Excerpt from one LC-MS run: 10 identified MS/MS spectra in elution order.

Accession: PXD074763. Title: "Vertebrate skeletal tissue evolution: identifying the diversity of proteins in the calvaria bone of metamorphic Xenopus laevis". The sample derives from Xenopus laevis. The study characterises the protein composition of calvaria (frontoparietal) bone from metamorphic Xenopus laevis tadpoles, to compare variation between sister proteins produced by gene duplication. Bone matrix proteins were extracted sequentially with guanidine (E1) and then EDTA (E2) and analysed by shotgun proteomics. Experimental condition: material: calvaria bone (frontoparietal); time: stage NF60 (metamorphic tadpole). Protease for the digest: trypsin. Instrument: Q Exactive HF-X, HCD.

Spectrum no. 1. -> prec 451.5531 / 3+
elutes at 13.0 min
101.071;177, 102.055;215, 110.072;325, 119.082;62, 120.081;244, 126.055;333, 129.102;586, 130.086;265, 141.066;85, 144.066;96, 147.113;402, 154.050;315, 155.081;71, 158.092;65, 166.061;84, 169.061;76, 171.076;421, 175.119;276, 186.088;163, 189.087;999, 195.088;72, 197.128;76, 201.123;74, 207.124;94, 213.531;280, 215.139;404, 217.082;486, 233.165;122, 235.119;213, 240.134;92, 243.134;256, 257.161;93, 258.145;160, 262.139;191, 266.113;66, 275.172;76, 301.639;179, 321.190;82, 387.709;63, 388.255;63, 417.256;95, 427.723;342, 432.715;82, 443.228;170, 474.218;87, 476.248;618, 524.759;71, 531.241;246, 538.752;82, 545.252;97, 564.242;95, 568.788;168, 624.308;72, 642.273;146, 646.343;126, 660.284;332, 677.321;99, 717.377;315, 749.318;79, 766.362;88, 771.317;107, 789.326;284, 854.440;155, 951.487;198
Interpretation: SEANPHAEELQK - confident
Modified residues: none; Source protein: MGC68522 protein (XB5857568.L, Q6PBB8); Neutral mass: 1351.637 Da; Order not fixed by the main ion series: S1-E2, A3-N4
Ion assignments:
101.071;177 [immonium Q], 102.055;215 [immonium E], 110.072;325 [immonium H], 119.082;62 [unassigned], 120.081;244 [unassigned], 126.055;333 [unassigned], 129.102;586 [y1-H2O], 130.086;265 [y1-NH3], 141.066;85 [unassigned], 144.066;96 [unassigned], 147.113;402 [y1], 154.050;315 [unassigned], 155.081;71 [unassigned], 158.092;65 [internal AN-CO], 166.061;84 [unassigned], 169.061;76 [unassigned], 171.076;421 [unassigned], 175.119;276 [unassigned], 186.088;163 [internal AN], 189.087;999 [a2], 195.088;72 [unassigned], 197.128;76 [unassigned], 201.123;74 [unassigned], 207.124;94 [internal PH-CO], 213.531;280 [unassigned], 215.139;404 [internal EL-CO], 217.082;486 [b2], 233.165;122 [unassigned], 235.119;213 [internal PH], 240.134;92 [unassigned], 243.134;256 [internal EL], 257.161;93 [y2-H2O], 258.145;160 [y2-NH3], 262.139;191 [unassigned], 266.113;66 [unassigned], 275.172;76 [y2], 301.639;179 [unassigned], 321.190;82 [unassigned], 387.709;63 [unassigned], 388.255;63 [y3], 417.256;95 [unassigned], 427.723;342 [y7(2+)], 432.715;82 [unassigned], 443.228;170 [unassigned], 474.218;87 [unassigned], 476.248;618 [y8(2+)], 524.759;71 [y9-NH3(2+)], 531.241;246 [unassigned], 538.752;82 [unassigned], 545.252;97 [unassigned], 564.242;95 [internal PHAEE], 568.788;168 [y10(2+)], 624.308;72 [y11-H2O(2+)], 642.273;146 [unassigned], 646.343;126 [y5], 660.284;332 [unassigned], 677.321;99 [internal PHAEEL], 717.377;315 [y6], 749.318;79 [unassigned], 766.362;88 [unassigned], 771.317;107 [unassigned], 789.326;284 [unassigned], 854.440;155 [y7], 951.487;198 [y8]

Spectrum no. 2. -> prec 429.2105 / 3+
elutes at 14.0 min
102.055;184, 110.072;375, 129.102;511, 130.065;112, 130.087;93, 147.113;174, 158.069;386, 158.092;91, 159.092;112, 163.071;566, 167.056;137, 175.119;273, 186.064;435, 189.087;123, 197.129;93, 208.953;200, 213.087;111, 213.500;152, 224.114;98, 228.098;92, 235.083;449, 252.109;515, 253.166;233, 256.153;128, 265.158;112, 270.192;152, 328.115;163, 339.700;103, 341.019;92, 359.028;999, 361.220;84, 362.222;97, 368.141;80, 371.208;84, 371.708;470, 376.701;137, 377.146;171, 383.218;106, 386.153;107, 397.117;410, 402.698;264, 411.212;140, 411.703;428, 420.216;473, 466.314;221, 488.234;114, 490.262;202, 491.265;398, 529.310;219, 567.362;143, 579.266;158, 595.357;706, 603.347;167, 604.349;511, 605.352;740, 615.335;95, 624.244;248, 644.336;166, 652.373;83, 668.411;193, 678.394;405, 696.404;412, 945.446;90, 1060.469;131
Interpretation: KPDDWDERPK - fairly confident
Modified residues: none; Neutral mass: 1284.610 Da; Order not fixed by the main ion series: D4-W5, E7-P9
Ion assignments:
102.055;184 [immonium E], 110.072;375 [unassigned], 129.102;511 [y1-H2O], 130.065;112 [unassigned], 130.087;93 [y1-NH3], 147.113;174 [y1], 158.069;386 [unassigned], 158.092;91 [unassigned], 159.092;112 [immonium W], 163.071;566 [unassigned], 167.056;137 [unassigned], 175.119;273 [unassigned], 186.064;435 [unassigned], 189.087;123 [unassigned], 197.129;93 [unassigned], 208.953;200 [unassigned], 213.087;111 [unassigned], 213.500;152 [unassigned], 224.114;98 [unassigned], 228.098;92 [unassigned], 235.083;449 [unassigned], 252.109;515 [unassigned], 253.166;233 [unassigned], 256.153;128 [y4-H2O(2+)], 265.158;112 [y4(2+)], 270.192;152 [unassigned], 328.115;163 [unassigned], 339.700;103 [unassigned], 341.019;92 [unassigned], 359.028;999 [unassigned], 361.220;84 [unassigned], 362.222;97 [unassigned], 368.141;80 [unassigned], 371.208;84 [unassigned], 371.708;470 [unassigned], 376.701;137 [unassigned], 377.146;171 [unassigned], 383.218;106 [unassigned], 386.153;107 [unassigned], 397.117;410 [unassigned], 402.698;264 [unassigned], 411.212;140 [unassigned], 411.703;428 [unassigned], 420.216;473 [unassigned], 466.314;221 [unassigned], 488.234;114 [unassigned], 490.262;202 [unassigned], 491.265;398 [unassigned], 529.310;219 [y4], 567.362;143 [unassigned], 579.266;158 [y9(2+)], 595.357;706 [unassigned], 603.347;167 [unassigned], 604.349;511 [unassigned], 605.352;740 [unassigned], 615.335;95 [unassigned], 624.244;248 [unassigned], 644.336;166 [y5], 652.373;83 [unassigned], 668.411;193 [unassigned], 678.394;405 [unassigned], 696.404;412 [unassigned], 945.446;90 [y7], 1060.469;131 [y8]

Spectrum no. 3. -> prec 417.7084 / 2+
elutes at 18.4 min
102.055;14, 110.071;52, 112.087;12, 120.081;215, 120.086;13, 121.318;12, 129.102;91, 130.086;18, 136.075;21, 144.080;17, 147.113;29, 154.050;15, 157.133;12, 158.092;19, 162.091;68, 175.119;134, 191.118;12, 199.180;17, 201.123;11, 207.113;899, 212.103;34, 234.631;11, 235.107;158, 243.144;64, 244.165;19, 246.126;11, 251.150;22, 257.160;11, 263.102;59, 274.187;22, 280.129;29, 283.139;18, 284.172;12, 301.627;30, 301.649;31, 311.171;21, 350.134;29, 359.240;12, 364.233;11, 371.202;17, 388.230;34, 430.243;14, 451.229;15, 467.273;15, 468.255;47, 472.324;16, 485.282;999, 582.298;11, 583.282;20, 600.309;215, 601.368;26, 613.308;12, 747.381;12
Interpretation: SFDPNVR - confident
Modified residues: none; Neutral mass: 833.402 Da; Order not fixed by the main ion series: none
Ion assignments:
102.055;14 [unassigned], 110.071;52 [unassigned], 112.087;12 [immonium R-NH3], 120.081;215 [immonium F], 120.086;13 [unassigned], 121.318;12 [unassigned], 129.102;91 [unassigned], 130.086;18 [unassigned], 136.075;21 [unassigned], 144.080;17 [unassigned], 147.113;29 [unassigned], 154.050;15 [unassigned], 157.133;12 [unassigned], 158.092;19 [y1-NH3], 162.091;68 [unassigned], 175.119;134 [y1], 191.118;12 [unassigned], 199.180;17 [unassigned], 201.123;11 [unassigned], 207.113;899 [a2], 212.103;34 [internal PN], 234.631;11 [y4-NH3(2+)], 235.107;158 [b2], 243.144;64 [y4(2+)], 244.165;19 [unassigned], 246.126;11 [unassigned], 251.150;22 [unassigned], 257.160;11 [y2-NH3], 263.102;59 [internal FD], 274.187;22 [y2], 280.129;29 [unassigned], 283.139;18 [unassigned], 284.172;12 [unassigned], 301.627;30 [unassigned], 301.649;31 [unassigned], 311.171;21 [internal PNV], 350.134;29 [b3], 359.240;12 [unassigned], 364.233;11 [unassigned], 371.202;17 [y3-NH3], 388.230;34 [y3], 430.243;14 [unassigned], 451.229;15 [unassigned], 467.273;15 [y4-H2O], 468.255;47 [y4-NH3], 472.324;16 [unassigned], 485.282;999 [y4], 582.298;11 [y5-H2O], 583.282;20 [y5-NH3], 600.309;215 [y5], 601.368;26 [unassigned], 613.308;12 [unassigned], 747.381;12 [y6]

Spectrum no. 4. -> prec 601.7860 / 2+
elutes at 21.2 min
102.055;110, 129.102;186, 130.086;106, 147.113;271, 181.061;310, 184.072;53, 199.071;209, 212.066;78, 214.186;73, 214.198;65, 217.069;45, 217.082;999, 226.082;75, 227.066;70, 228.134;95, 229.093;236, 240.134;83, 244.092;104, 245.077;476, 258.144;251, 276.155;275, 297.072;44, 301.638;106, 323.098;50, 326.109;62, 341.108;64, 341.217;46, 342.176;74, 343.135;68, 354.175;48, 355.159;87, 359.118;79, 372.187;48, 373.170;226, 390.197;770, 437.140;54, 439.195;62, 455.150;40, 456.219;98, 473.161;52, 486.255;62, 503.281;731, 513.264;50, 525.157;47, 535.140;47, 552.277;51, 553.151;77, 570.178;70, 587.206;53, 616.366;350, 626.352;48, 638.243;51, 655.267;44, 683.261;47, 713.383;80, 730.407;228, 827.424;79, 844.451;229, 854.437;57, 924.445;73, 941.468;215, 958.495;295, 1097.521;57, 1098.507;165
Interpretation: DENNNLLNEK - confident
Modified residues: none; Neutral mass: 1201.557 Da; Order not fixed by the main ion series: D1-E2
Ion assignments:
102.055;110 [immonium E], 129.102;186 [y1-H2O], 130.086;106 [y1-NH3], 147.113;271 [y1], 181.061;310 [unassigned], 184.072;53 [unassigned], 199.071;209 [unassigned], 212.066;78 [unassigned], 214.186;73 [unassigned], 214.198;65 [unassigned], 217.069;45 [unassigned], 217.082;999 [a2], 226.082;75 [internal EN-H2O], 227.066;70 [b2-H2O], 228.134;95 [internal NL], 229.093;236 [internal NN], 240.134;83 [unassigned], 244.092;104 [internal EN], 245.077;476 [b2], 258.144;251 [y2-H2O], 276.155;275 [y2], 297.072;44 [unassigned], 301.638;106 [unassigned], 323.098;50 [unassigned], 326.109;62 [unassigned], 341.108;64 [b3-H2O], 341.217;46 [internal NLL], 342.176;74 [internal NNL], 343.135;68 [internal NNN], 354.175;48 [unassigned], 355.159;87 [unassigned], 359.118;79 [b3], 372.187;48 [y3-H2O], 373.170;226 [y3-NH3], 390.197;770 [y3], 437.140;54 [unassigned], 439.195;62 [unassigned], 455.150;40 [b4-H2O], 456.219;98 [internal NNNL], 473.161;52 [b4], 486.255;62 [y4-NH3], 503.281;731 [y4], 513.264;50 [unassigned], 525.157;47 [unassigned], 535.140;47 [unassigned], 552.277;51 [unassigned], 553.151;77 [unassigned], 570.178;70 [b5-NH3], 587.206;53 [b5], 616.366;350 [y5], 626.352;48 [unassigned], 638.243;51 [unassigned], 655.267;44 [unassigned], 683.261;47 [b6-NH3], 713.383;80 [y6-NH3], 730.407;228 [y6], 827.424;79 [y7-NH3], 844.451;229 [y7], 854.437;57 [unassigned], 924.445;73 [unassigned], 941.468;215 [y8-NH3], 958.495;295 [y8], 1097.521;57 [unassigned], 1098.507;165 [unassigned]

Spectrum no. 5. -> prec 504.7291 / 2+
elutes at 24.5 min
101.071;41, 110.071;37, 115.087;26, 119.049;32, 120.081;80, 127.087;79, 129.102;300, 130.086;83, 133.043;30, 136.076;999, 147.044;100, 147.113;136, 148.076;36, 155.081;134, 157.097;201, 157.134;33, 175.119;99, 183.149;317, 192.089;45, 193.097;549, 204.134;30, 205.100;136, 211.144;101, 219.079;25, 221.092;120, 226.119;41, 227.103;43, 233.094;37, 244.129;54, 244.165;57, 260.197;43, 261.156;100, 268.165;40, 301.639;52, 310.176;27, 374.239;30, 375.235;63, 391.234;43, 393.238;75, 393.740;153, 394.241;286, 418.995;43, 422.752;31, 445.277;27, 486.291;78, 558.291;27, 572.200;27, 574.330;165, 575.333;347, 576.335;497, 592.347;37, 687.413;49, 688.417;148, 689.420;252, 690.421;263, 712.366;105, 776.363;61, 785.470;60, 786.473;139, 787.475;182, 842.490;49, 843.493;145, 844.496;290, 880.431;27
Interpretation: TMAM[Oxidation]FTYK - confident
Modified residues: oxidation on M4; Source protein: T-kininogen 1 isoform X3 (kng1.S, A0A1L8G412); Neutral mass: 1007.444 Da; Order not fixed by the main ion series: T1-M2, A3-M4, F5-T6
Ion assignments:
101.071;41 [unassigned], 110.071;37 [unassigned], 115.087;26 [unassigned], 119.049;32 [unassigned], 120.081;80 [immonium F], 127.087;79 [unassigned], 129.102;300 [y1-H2O], 130.086;83 [y1-NH3], 133.043;30 [unassigned], 136.076;999 [immonium Y], 147.044;100 [unassigned], 147.113;136 [y1], 148.076;36 [unassigned], 155.081;134 [unassigned], 157.097;201 [unassigned], 157.134;33 [unassigned], 175.119;99 [unassigned], 183.149;317 [unassigned], 192.089;45 [unassigned], 193.097;549 [unassigned], 204.134;30 [unassigned], 205.100;136 [a2], 211.144;101 [unassigned], 219.079;25 [unassigned], 221.092;120 [unassigned], 226.119;41 [unassigned], 227.103;43 [unassigned], 233.094;37 [b2], 244.129;54 [unassigned], 244.165;57 [unassigned], 260.197;43 [unassigned], 261.156;100 [unassigned], 268.165;40 [unassigned], 301.639;52 [unassigned], 310.176;27 [y2], 374.239;30 [unassigned], 375.235;63 [unassigned], 391.234;43 [unassigned], 393.238;75 [unassigned], 393.740;153 [unassigned], 394.241;286 [unassigned], 418.995;43 [unassigned], 422.752;31 [unassigned], 445.277;27 [unassigned], 486.291;78 [unassigned], 558.291;27 [y4], 572.200;27 [unassigned], 574.330;165 [unassigned], 575.333;347 [unassigned], 576.335;497 [unassigned], 592.347;37 [unassigned], 687.413;49 [unassigned], 688.417;148 [unassigned], 689.420;252 [unassigned], 690.421;263 [unassigned], 712.366;105 [y6-CH4SO], 776.363;61 [y6], 785.470;60 [unassigned], 786.473;139 [unassigned], 787.475;182 [unassigned], 842.490;49 [unassigned], 843.493;145 [unassigned], 844.496;290 [unassigned], 880.431;27 [unassigned]

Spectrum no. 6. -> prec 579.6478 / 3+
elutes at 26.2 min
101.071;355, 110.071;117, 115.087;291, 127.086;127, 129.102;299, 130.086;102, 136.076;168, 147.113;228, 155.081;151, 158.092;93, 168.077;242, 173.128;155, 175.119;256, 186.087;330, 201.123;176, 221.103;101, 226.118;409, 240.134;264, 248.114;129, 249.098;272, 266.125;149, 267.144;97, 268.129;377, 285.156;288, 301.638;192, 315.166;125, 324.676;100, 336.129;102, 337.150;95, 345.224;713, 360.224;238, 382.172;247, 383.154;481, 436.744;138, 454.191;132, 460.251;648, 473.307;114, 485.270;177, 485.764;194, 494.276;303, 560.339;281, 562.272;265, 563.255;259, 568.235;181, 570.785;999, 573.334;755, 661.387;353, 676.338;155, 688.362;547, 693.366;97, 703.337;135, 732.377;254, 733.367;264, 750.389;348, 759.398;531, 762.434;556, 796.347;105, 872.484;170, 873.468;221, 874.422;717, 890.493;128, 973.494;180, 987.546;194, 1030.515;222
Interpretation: QHSLNLGPQTTSINVK - confident
Modified residues: none; Neutral mass: 1735.922 Da; Order not fixed by the main ion series: Q1-H2, S3-L6, N14-V15
Ion assignments:
101.071;355 [a1], 110.071;117 [immonium H], 115.087;291 [unassigned], 127.086;127 [unassigned], 129.102;299 [y1-H2O], 130.086;102 [y1-NH3], 136.076;168 [unassigned], 147.113;228 [y1], 155.081;151 [unassigned], 158.092;93 [unassigned], 168.077;242 [b3-H2O(2+)], 173.128;155 [unassigned], 175.119;256 [unassigned], 186.087;330 [unassigned], 201.123;176 [unassigned], 221.103;101 [unassigned], 226.118;409 [unassigned], 240.134;264 [unassigned], 248.114;129 [b2-H2O], 249.098;272 [b2-NH3], 266.125;149 [b2], 267.144;97 [unassigned], 268.129;377 [unassigned], 285.156;288 [internal NLG], 301.638;192 [unassigned], 315.166;125 [internal SLN], 324.676;100 [unassigned], 336.129;102 [b3-NH3], 337.150;95 [unassigned], 345.224;713 [unassigned], 360.224;238 [y3], 382.172;247 [unassigned], 383.154;481 [unassigned], 436.744;138 [y8-H2O(2+)], 454.191;132 [unassigned], 460.251;648 [unassigned], 473.307;114 [y4], 485.270;177 [y9-H2O(2+)], 485.764;194 [y9-NH3(2+)], 494.276;303 [y9(2+)], 560.339;281 [y5], 562.272;265 [b5-H2O], 563.255;259 [b5-NH3], 568.235;181 [unassigned], 570.785;999 [unassigned], 573.334;755 [unassigned], 661.387;353 [y6], 676.338;155 [b6-NH3], 688.362;547 [unassigned], 693.366;97 [b6], 703.337;135 [unassigned], 732.377;254 [b7-H2O], 733.367;264 [b7-NH3], 750.389;348 [b7], 759.398;531 [unassigned], 762.434;556 [y7], 796.347;105 [unassigned], 872.484;170 [y8-H2O], 873.468;221 [y8-NH3], 874.422;717 [unassigned], 890.493;128 [y8], 973.494;180 [unassigned], 987.546;194 [y9], 1030.515;222 [unassigned]

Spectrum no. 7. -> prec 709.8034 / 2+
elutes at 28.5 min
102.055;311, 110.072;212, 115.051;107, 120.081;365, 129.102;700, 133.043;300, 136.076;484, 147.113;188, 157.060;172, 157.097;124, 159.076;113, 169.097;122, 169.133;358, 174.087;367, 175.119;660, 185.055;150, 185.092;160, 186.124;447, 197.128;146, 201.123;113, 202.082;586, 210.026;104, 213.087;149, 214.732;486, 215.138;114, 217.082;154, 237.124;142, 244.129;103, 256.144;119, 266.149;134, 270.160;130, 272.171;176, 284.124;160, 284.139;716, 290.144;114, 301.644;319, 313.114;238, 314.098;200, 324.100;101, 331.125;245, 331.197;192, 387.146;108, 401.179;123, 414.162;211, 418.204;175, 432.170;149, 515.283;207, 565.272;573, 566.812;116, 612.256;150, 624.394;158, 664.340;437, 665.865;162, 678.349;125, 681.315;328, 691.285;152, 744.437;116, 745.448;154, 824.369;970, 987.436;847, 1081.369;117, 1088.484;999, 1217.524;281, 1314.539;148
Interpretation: NSETYC[Carbamidomethyl]VFQDR - confident
Modified residues: carbamidomethylation on C6; Neutral mass: 1417.592 Da; Order not fixed by the main ion series: N1-S2
Ion assignments:
102.055;311 [immonium E], 110.072;212 [unassigned], 115.051;107 [unassigned], 120.081;365 [immonium F], 129.102;700 [unassigned], 133.043;300 [immonium C(cam)], 136.076;484 [immonium Y], 147.113;188 [unassigned], 157.060;172 [unassigned], 157.097;124 [unassigned], 159.076;113 [unassigned], 169.097;122 [unassigned], 169.133;358 [unassigned], 174.087;367 [a2], 175.119;660 [y1], 185.055;150 [b2-NH3], 185.092;160 [unassigned], 186.124;447 [unassigned], 197.128;146 [unassigned], 201.123;113 [unassigned], 202.082;586 [b2], 210.026;104 [unassigned], 213.087;149 [unassigned], 214.732;486 [unassigned], 215.138;114 [unassigned], 217.082;154 [internal SE], 237.124;142 [unassigned], 244.129;103 [unassigned], 256.144;119 [unassigned], 266.149;134 [unassigned], 270.160;130 [unassigned], 272.171;176 [unassigned], 284.124;160 [unassigned], 284.139;716 [unassigned], 290.144;114 [y2], 301.644;319 [unassigned], 313.114;238 [b3-H2O], 314.098;200 [b3-NH3], 324.100;101 [internal YC[Carbamidomethyl]], 331.125;245 [b3], 331.197;192 [unassigned], 387.146;108 [unassigned], 401.179;123 [y3-NH3], 414.162;211 [b4-H2O], 418.204;175 [y3], 432.170;149 [b4], 515.283;207 [unassigned], 565.272;573 [y4], 566.812;116 [unassigned], 612.256;150 [unassigned], 624.394;158 [unassigned], 664.340;437 [y5], 665.865;162 [unassigned], 678.349;125 [unassigned], 681.315;328 [unassigned], 691.285;152 [unassigned], 744.437;116 [unassigned], 745.448;154 [unassigned], 824.369;970 [y6], 987.436;847 [y7], 1081.369;117 [unassigned], 1088.484;999 [y8], 1217.524;281 [y9], 1314.539;148 [unassigned]

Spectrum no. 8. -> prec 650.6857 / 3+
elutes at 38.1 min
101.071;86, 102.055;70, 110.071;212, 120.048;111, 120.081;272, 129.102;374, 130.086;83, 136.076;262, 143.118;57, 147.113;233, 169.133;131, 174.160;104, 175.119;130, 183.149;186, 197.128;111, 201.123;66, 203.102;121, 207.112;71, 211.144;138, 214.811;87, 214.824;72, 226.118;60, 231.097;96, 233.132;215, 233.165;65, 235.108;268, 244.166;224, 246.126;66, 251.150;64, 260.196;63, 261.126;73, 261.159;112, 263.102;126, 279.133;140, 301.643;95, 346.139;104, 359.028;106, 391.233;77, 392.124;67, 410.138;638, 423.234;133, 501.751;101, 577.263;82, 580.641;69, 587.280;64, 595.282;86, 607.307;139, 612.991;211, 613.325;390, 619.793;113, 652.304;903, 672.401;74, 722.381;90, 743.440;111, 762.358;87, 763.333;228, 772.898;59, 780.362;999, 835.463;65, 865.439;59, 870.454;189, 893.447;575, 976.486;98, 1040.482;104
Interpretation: IPPVNTNLEHLYLQGNK - fairly confident
Modified residues: none; Source protein: Fibromodulin (fmod.S, A0A974HVE7); Neutral mass: 1949.035 Da; Order not fixed by the main ion series: P3-H10, Y12-G15
Ion assignments:
101.071;86 [immonium Q], 102.055;70 [immonium E], 110.071;212 [immonium H], 120.048;111 [unassigned], 120.081;272 [unassigned], 129.102;374 [y1-H2O], 130.086;83 [y1-NH3], 136.076;262 [immonium Y], 143.118;57 [unassigned], 147.113;233 [y1], 169.133;131 [unassigned], 174.160;104 [unassigned], 175.119;130 [unassigned], 183.149;186 [a2], 197.128;111 [unassigned], 201.123;66 [unassigned], 203.102;121 [unassigned], 207.112;71 [unassigned], 211.144;138 [b2], 214.811;87 [unassigned], 214.824;72 [unassigned], 226.118;60 [unassigned], 231.097;96 [unassigned], 233.132;215 [unassigned], 233.165;65 [unassigned], 235.108;268 [unassigned], 244.166;224 [unassigned], 246.126;66 [unassigned], 251.150;64 [unassigned], 260.196;63 [unassigned], 261.126;73 [unassigned], 261.159;112 [y2], 263.102;126 [unassigned], 279.133;140 [unassigned], 301.643;95 [unassigned], 346.139;104 [unassigned], 359.028;106 [unassigned], 391.233;77 [unassigned], 392.124;67 [unassigned], 410.138;638 [unassigned], 423.234;133 [unassigned], 501.751;101 [unassigned], 577.263;82 [unassigned], 580.641;69 [y15(3+)], 587.280;64 [unassigned], 595.282;86 [unassigned], 607.307;139 [unassigned], 612.991;211 [y16(3+)], 613.325;390 [y16(3+) isotope], 619.793;113 [unassigned], 652.304;903 [unassigned], 672.401;74 [unassigned], 722.381;90 [y6], 743.440;111 [unassigned], 762.358;87 [unassigned], 763.333;228 [unassigned], 772.898;59 [unassigned], 780.362;999 [unassigned], 835.463;65 [y7], 865.439;59 [unassigned], 870.454;189 [y15(2+)], 893.447;575 [unassigned], 976.486;98 [unassigned], 1040.482;104 [unassigned]

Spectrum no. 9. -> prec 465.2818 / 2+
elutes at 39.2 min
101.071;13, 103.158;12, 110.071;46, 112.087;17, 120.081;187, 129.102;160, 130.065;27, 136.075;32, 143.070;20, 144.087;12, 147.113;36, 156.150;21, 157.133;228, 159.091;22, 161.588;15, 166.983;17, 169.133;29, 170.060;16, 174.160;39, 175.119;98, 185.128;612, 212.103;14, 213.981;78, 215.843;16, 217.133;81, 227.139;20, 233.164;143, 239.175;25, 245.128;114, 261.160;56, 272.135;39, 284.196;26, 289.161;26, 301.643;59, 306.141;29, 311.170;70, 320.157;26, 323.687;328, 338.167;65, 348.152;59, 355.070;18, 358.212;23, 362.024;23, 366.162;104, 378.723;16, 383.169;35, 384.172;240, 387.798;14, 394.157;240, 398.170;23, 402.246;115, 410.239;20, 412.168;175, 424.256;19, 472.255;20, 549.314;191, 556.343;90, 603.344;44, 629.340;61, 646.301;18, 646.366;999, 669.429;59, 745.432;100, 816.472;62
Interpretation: LAVPFINR - confident
Modified residues: none; Neutral mass: 928.549 Da; Order not fixed by the main ion series: none
Ion assignments:
101.071;13 [unassigned], 103.158;12 [unassigned], 110.071;46 [unassigned], 112.087;17 [immonium R-NH3], 120.081;187 [immonium F], 129.102;160 [unassigned], 130.065;27 [unassigned], 136.075;32 [unassigned], 143.070;20 [unassigned], 144.087;12 [unassigned], 147.113;36 [unassigned], 156.150;21 [unassigned], 157.133;228 [a2], 159.091;22 [unassigned], 161.588;15 [unassigned], 166.983;17 [unassigned], 169.133;29 [unassigned], 170.060;16 [unassigned], 174.160;39 [unassigned], 175.119;98 [y1], 185.128;612 [b2], 212.103;14 [unassigned], 213.981;78 [unassigned], 215.843;16 [unassigned], 217.133;81 [internal PF-CO], 227.139;20 [unassigned], 233.164;143 [internal FI-CO], 239.175;25 [unassigned], 245.128;114 [internal PF], 261.160;56 [internal FI], 272.135;39 [y2-NH3], 284.196;26 [b3], 289.161;26 [y2], 301.643;59 [unassigned], 306.141;29 [unassigned], 311.170;70 [unassigned], 320.157;26 [unassigned], 323.687;328 [y5(2+)], 338.167;65 [unassigned], 348.152;59 [unassigned], 355.070;18 [unassigned], 358.212;23 [internal PFI], 362.024;23 [unassigned], 366.162;104 [unassigned], 378.723;16 [unassigned], 383.169;35 [unassigned], 384.172;240 [unassigned], 387.798;14 [unassigned], 394.157;240 [unassigned], 398.170;23 [unassigned], 402.246;115 [y3], 410.239;20 [unassigned], 412.168;175 [unassigned], 424.256;19 [unassigned], 472.255;20 [internal PFIN], 549.314;191 [y4], 556.343;90 [unassigned], 603.344;44 [unassigned], 629.340;61 [y5-NH3], 646.301;18 [unassigned], 646.366;999 [y5], 669.429;59 [unassigned], 745.432;100 [y6], 816.472;62 [y7]

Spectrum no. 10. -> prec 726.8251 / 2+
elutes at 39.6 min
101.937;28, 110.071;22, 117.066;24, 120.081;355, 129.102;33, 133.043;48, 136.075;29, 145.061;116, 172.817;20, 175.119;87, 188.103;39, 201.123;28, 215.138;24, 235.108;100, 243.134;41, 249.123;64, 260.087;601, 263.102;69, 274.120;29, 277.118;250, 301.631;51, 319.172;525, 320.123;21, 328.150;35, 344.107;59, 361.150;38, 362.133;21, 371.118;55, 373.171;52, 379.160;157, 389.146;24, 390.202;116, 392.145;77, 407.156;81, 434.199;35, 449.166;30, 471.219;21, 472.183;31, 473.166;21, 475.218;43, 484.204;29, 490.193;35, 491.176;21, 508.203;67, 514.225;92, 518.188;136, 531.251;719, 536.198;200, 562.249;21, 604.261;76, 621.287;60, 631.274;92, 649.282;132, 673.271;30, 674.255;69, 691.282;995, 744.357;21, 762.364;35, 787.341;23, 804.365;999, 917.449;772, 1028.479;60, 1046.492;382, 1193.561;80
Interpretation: SGDFELLC[Carbamidomethyl]PDGSR - confident
Modified residues: carbamidomethylation on C8; Neutral mass: 1451.636 Da; Order not fixed by the main ion series: S1-G2, G11-S12
Ion assignments:
101.937;28 [unassigned], 110.071;22 [unassigned], 117.066;24 [a2], 120.081;355 [immonium F], 129.102;33 [unassigned], 133.043;48 [immonium C(cam)], 136.075;29 [unassigned], 145.061;116 [b2], 172.817;20 [unassigned], 175.119;87 [y1], 188.103;39 [unassigned], 201.123;28 [unassigned], 215.138;24 [internal EL-CO], 235.108;100 [internal DF-CO], 243.134;41 [internal EL], 249.123;64 [internal FE-CO], 260.087;601 [b3], 263.102;69 [internal DF], 274.120;29 [internal LC[Carbamidomethyl]], 277.118;250 [internal FE], 301.631;51 [unassigned], 319.172;525 [y3], 320.123;21 [internal GDF], 328.150;35 [unassigned], 344.107;59 [unassigned], 361.150;38 [unassigned], 362.133;21 [unassigned], 371.118;55 [unassigned], 373.171;52 [unassigned], 379.160;157 [a4], 389.146;24 [b4-H2O], 390.202;116 [internal FEL], 392.145;77 [internal DFE], 407.156;81 [b4], 434.199;35 [y4], 449.166;30 [internal GDFE], 471.219;21 [unassigned], 472.183;31 [unassigned], 473.166;21 [unassigned], 475.218;43 [unassigned], 484.204;29 [unassigned], 490.193;35 [unassigned], 491.176;21 [unassigned], 508.203;67 [a5], 514.225;92 [y5-NH3], 518.188;136 [b5-H2O], 531.251;719 [y5], 536.198;200 [b5], 562.249;21 [unassigned], 604.261;76 [unassigned], 621.287;60 [a6], 631.274;92 [b6-H2O], 649.282;132 [b6], 673.271;30 [y6-H2O], 674.255;69 [y6-NH3], 691.282;995 [y6], 744.357;21 [b7-H2O], 762.364;35 [b7], 787.341;23 [y7-NH3], 804.365;999 [y7], 917.449;772 [y8], 1028.479;60 [y9-H2O], 1046.492;382 [y9], 1193.561;80 [y10]